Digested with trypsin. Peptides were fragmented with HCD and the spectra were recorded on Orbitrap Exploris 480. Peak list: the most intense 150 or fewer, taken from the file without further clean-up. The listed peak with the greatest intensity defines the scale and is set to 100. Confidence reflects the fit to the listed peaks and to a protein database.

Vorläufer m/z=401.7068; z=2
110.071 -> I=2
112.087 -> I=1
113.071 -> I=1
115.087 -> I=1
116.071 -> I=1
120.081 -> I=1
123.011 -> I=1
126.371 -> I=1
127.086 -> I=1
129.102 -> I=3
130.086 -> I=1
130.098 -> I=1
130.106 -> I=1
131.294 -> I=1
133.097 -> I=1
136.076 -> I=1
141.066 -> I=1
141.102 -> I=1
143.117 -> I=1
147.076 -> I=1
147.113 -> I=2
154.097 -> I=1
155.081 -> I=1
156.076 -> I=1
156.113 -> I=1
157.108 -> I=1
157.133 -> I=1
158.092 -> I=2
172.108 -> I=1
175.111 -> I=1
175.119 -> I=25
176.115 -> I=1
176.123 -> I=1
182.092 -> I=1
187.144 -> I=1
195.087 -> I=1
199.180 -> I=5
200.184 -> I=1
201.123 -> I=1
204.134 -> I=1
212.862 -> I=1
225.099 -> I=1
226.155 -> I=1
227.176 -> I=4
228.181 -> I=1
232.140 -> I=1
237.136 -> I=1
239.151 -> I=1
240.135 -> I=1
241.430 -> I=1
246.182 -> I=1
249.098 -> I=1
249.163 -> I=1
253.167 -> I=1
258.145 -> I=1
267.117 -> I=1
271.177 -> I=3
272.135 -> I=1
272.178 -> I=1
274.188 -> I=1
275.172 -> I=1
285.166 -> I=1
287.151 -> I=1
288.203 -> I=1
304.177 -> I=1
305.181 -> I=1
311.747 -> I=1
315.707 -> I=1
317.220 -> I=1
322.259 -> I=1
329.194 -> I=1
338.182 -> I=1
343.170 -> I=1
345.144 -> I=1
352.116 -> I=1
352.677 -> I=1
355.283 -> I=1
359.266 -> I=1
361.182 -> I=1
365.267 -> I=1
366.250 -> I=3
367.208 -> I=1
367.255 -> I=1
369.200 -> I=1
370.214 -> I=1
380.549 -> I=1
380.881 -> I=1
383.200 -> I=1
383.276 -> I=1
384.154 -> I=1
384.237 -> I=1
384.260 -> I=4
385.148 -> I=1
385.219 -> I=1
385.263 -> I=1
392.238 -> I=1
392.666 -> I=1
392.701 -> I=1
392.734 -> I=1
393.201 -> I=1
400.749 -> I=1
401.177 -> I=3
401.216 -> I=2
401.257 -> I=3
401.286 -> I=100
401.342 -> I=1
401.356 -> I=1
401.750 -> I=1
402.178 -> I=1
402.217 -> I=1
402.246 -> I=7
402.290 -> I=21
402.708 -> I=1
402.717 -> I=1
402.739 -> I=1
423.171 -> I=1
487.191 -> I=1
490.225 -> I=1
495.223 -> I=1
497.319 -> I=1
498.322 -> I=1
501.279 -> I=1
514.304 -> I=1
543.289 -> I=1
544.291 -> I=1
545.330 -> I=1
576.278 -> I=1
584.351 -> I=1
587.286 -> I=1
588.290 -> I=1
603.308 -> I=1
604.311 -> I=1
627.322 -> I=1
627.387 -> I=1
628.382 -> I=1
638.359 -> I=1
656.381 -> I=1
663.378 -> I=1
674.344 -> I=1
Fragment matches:
175.119  y1 +R
232.140  y2 +G
361.182  y3 +E
490.225  y4 +E
603.308  y5 +L
674.344  y6 +A
157.108  y1-H2O
158.092  y1-NH3
343.170  y3-H2O
182.092  b2-H2O
172.108  a2
392.701  p-H2O(2+)
112.087  R-NH3 immonium
176.123  y1 13C
393.201  p-H2O(2+) 13C
604.311  y5 13C
Candidates:
- QALEEGR	0.95
PTMs: none
Chemical formula: C32H55N11O13
Backbone bonds with an ion: 6 of 6
Neutral mass: 801.399 Da